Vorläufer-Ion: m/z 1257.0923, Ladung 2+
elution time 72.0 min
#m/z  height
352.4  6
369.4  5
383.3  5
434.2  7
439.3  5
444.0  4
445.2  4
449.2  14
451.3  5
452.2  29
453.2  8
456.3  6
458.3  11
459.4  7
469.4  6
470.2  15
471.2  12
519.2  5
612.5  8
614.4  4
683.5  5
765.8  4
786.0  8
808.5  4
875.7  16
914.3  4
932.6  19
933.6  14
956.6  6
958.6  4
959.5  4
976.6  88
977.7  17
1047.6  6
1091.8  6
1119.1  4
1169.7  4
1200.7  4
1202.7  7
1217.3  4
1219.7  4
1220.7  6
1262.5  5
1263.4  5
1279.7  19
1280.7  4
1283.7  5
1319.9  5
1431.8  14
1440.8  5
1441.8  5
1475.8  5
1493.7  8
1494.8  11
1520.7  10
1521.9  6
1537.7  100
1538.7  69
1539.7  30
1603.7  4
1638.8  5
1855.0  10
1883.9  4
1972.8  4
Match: [Acetyl]-TDQTYC[Carbamidomethyl]DRLVQDTPFLTGQGR
Confidence in the match: 0.90
PTMs: acetylation on the N-terminus and carbamidomethylation on C6 | Calculated mass: 2512.1653 Da | Precursor mass error: +1.9 ppm | Cleavages seen: 5 of 20 | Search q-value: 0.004 | Neutral mass: 2512.170 Da | Order taken from the database: T1-R8, L9-V10, P14-R21
Fragment assignments: 1537.7: b12 | 976.6: y9 | 1538.7: b12 iso1 | 977.7: y9 iso1 | 875.7: y8 | 470.2: b4-H2O | 1431.8: y13 | 1520.7: b12-NH3 | 1202.7: y11-NH3 | 1521.9: b12-NH3 iso1 | 1091.8: y10 | 369.4: b3-H2O | 1638.8: b13 | 1219.7: y11 | 614.4: y6-NH3 | 958.6: y9-H2O

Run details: Organism of origin: Rattus rattus. Conditions of this sample: material: INS-1E insulinoma cells; strain: INS-1E. The proteins had been digested by trypsin. Precursors were fragmented using CID; instrument: LTQ Orbitrap Velos. Fragment masses are of low resolution, good to about 0.5 m/z.